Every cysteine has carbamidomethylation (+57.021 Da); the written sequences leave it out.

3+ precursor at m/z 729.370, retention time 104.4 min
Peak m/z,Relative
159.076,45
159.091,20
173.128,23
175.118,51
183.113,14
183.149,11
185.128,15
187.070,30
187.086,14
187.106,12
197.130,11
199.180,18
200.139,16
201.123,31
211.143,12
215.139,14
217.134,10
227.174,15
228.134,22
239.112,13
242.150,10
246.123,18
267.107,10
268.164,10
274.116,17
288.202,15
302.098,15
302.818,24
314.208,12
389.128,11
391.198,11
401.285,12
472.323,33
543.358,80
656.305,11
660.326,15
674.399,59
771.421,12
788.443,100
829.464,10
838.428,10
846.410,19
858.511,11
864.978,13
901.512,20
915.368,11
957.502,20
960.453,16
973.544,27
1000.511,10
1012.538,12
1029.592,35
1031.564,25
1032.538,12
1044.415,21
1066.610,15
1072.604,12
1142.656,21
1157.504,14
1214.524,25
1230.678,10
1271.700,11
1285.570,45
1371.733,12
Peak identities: 175.118 = y1, 288.202 = y2, 401.285 = y3, 472.323 = y4, 543.358 = y5, 674.399 = y6, 788.443 = y7, 901.512 = y8, 1029.592 = y10, 1142.656 = y11, 1271.700 = y12, 1000.511 = y18 2+, 187.070 = b2, 302.098 = b3, 389.128 = b4, 915.368 = b8, 1044.415 = b9, 1157.504 = b10, 1214.524 = b11, 1285.570 = b12, 771.421 = y7-NH3, 1012.538 = y10-NH3, 159.076 = a2, 173.128 = internal SL-CO, 183.113 = internal SL-H2O, 185.128 = internal AL, 199.180 = internal LL-CO, 200.139 = internal LN-CO, 201.123 = internal SL, 227.174 = internal LL, 228.134 = internal LN, 239.112 = internal EH-CO, 242.150 = internal LGA, 267.107 = internal EH
Call: DADSLFEHELGALNMAALLR, near certain
Modifications: none; Formula: C95H152N26O31S; Calculated mass: 2185.0838 Da; Bonds covered: 15 of 19; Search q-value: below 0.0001; Protein: Zinc finger CCCH domain-containing protein 13 (Zc3h13, E9Q784); Protein's organism: Mus musculus; Observed mass: 2185.088 Da; Order not fixed by the main ion series: D1-A2, L5-H8

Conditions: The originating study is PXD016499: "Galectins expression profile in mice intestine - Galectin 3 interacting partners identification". Sample from Mus musculus. Jejunum enterocyte lysates (Triton X-100/NP40); lactose-agarose pull-down with on-bead trypsin/LysC digestion, or Gal3-His Ni-NTA pull-down, SDS-PAGE band, in-gel digestion, StageTip desalting; nanoLC-MS/MS on Q Exactive HF-X or Orbitrap Fusion. Experimental condition: strain: C57BL/6; material: jejunum enterocytes. Proteolytic enzyme: trypsin. Peptides were fragmented with HCD.